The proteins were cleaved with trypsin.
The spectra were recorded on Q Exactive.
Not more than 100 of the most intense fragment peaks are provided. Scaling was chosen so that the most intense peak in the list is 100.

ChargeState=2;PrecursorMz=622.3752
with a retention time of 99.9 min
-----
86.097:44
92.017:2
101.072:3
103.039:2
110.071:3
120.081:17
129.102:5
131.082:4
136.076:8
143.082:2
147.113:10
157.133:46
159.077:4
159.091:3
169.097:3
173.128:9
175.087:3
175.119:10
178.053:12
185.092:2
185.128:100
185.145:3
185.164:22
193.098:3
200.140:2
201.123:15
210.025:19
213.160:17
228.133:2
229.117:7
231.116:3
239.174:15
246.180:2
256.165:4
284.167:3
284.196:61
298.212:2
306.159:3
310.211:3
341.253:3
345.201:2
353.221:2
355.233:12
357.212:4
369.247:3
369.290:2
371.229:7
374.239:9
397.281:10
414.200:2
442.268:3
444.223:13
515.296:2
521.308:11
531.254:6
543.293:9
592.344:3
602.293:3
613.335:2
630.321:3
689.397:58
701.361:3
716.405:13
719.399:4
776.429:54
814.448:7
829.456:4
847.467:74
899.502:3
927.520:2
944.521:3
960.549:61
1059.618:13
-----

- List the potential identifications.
  ALVLASPAFQVK
Confidence in the match: 99%

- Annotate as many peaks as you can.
  147.11 (y1); 246.18 (y2); 374.24 (y3); 521.31 (y4); 592.34 (y5); 689.40 (y6); 345.20 (y6++); 776.43 (y7); 847.47 (y8); 960.55 (y9); 1059.62 (y10); 185.13 (b2); 284.20 (b3); 397.28 (b4); 129.10 (y1-H2O); 357.21 (y3-NH3); 829.46 (y8-H2O); 157.13 (a2); 131.08 (internal-AS-CO); 159.08 (internal-AS); 169.10 (internal-PA); 185.09 (internal-SP); 185.16 (internal-LV-CO); 200.14 (internal-QV-CO); 213.16 (internal-LV); 228.13 (internal-QV); 371.23 (internal-VLAS); 444.22 (internal-PAFQ); 543.29 (internal-PAFQV); 86.10 (imm L/I); 101.07 (imm Q); 120.08 (imm F)

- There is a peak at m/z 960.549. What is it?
  The ion at m/z 960.549 is y9, corresponding to the last 9 residues (LASPAFQVK), charge 1+.

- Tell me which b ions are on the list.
  b2, b3 and b4.

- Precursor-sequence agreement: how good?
  That is an error of +1.8 ppm, since the calculated m/z is 622.3741.

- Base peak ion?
  Identity of m/z 185.128: b2 - the first 2 residues (AL), charge 1+.